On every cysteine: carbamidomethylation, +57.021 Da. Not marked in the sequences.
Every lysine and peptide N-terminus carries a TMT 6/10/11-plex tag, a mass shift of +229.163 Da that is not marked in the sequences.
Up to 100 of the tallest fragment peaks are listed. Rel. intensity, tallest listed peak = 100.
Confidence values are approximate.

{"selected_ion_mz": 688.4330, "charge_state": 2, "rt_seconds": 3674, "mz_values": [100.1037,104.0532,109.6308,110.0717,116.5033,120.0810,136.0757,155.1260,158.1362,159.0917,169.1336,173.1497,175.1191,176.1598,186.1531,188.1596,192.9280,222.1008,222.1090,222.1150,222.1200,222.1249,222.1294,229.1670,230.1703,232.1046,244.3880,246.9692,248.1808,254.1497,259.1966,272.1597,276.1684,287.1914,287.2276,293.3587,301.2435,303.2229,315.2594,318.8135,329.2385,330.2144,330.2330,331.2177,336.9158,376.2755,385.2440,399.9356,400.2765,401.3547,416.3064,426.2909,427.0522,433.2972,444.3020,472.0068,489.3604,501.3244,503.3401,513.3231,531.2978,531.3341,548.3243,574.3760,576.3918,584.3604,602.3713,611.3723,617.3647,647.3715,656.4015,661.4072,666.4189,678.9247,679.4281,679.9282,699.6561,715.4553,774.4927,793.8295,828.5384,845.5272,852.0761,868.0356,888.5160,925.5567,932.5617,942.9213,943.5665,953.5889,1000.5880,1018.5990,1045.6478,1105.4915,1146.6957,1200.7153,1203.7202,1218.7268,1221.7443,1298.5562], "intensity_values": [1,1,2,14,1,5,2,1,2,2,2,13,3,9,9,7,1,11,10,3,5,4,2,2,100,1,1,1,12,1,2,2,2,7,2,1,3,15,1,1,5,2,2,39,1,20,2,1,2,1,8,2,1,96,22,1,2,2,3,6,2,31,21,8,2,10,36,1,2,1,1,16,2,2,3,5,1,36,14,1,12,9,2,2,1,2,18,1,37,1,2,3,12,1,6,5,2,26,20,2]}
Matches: {"TLSALLDGK": "low, 60%", "TLSALIDGK": "low, 40%"}
Leucine and isoleucine cannot be told apart here.
Observed mass: 1374.851 Da
Peak assignments for the first candidate: 230.17 -> cleaved tag, 254.15 -> internal-LSA-H2O, 272.16 -> internal-LSA, 303.22 -> a(1), 331.22 -> b(1), 376.28 -> y(1), 385.24 -> internal-LSAL, 416.31 -> a(2), 426.29 -> b(2)-H2O, 433.30 -> y(2), 444.30 -> b(2), 503.34 -> a(3), 513.32 -> b(3)-H2O, 531.30 -> y(3)-NH3, 531.33 -> b(3), 548.32 -> y(3), 574.38 -> a(4), 584.36 -> b(4)-H2O, 602.37 -> b(4), 661.41 -> y(4), 679.43 -> precursor-H2O++, 715.46 -> b(5), 774.49 -> y(5), 828.54 -> b(6), 845.53 -> y(6), 925.56 -> b(7)-H2O, 932.56 -> y(7), 943.57 -> b(7), 1000.59 -> b(8), 1045.65 -> y(8)

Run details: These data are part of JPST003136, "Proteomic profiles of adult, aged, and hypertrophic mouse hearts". This one is from Mus musculus. Sample details: strain: C57BL/6J; material: heart left ventricle. Protein cleavage by trypsin. Acquisition details: instrument Q Exactive, fragmentation HCD.